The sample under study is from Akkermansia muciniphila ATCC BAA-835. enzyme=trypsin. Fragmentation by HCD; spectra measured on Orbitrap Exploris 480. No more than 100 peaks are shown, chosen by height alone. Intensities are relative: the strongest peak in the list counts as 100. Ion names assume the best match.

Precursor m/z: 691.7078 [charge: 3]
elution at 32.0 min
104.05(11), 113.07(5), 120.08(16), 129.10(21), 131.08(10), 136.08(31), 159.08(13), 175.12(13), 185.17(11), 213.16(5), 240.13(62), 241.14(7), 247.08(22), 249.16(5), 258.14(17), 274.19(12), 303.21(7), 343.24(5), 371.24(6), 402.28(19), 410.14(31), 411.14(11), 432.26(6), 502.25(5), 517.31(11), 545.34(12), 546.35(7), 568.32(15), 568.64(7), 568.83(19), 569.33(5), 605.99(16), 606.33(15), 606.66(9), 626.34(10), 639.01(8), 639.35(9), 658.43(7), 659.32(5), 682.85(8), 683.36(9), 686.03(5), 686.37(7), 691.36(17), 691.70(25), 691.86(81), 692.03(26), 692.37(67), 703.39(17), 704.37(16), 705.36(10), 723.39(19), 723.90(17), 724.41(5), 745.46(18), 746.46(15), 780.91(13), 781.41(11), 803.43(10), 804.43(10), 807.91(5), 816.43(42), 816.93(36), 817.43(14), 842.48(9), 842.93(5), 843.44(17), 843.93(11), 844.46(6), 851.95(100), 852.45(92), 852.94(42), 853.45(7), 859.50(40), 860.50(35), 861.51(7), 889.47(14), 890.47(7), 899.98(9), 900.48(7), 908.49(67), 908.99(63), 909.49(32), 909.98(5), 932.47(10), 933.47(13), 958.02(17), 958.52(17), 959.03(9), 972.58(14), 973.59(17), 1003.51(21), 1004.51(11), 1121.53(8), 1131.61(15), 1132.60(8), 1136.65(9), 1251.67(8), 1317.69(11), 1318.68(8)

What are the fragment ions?
175.12,y1 +R
274.19,y2 +V
402.28,y3 +K
517.31,y4 +D
703.39,y5 +W
889.47,y6 +W
1003.51,y7 +N
1131.61,y8 +K
1317.69,y9 +W
723.39,y10^2 +K
780.91,y11^2 +D
816.43,y12^2 +A
851.95,y13^2 +A
908.49,y14^2 +I
605.99,y14^3
958.02,y15^2 +V
639.01,y15^3
159.08,b2 +GT
258.14,b3 +V
807.91,y12-17^2
899.98,y14-17^2
240.13,b3-18
131.08,a2
686.03,parent-17^3
691.70,parent^3
185.17,internal VI-28
213.16,internal VI
241.14,b3-18 13C
606.33,y14^3 13C
606.66,y14^3 13C2
639.35,y15^3 13C
686.37,parent-17^3 13C
692.03,parent^3 13C
723.90,y10^2 13C
781.41,y11^2 13C
816.93,y12^2 13C
817.43,y12^2 13C2
852.45,y13^2 13C
852.94,y13^2 13C2
853.45,y13^2 13C3
890.47,y6 13C
900.48,y14-17^2 13C
908.99,y14^2 13C
909.49,y14^2 13C2
909.98,y14^2 13C3
958.52,y15^2 13C
959.03,y15^2 13C2
1004.51,y7 13C
1132.60,y8 13C
1318.68,y9 13C

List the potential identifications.
GTVIAADKWKNWWDKVR
Confidence: 99%
Probably co-isolated: MDYLNSILERK/2 at m/z 691.36, with b2 247.08, y2 303.21, b3 410.14, y3 432.26, y4 545.34, y5 658.43, y6 745.46, y7 859.50, y8 972.58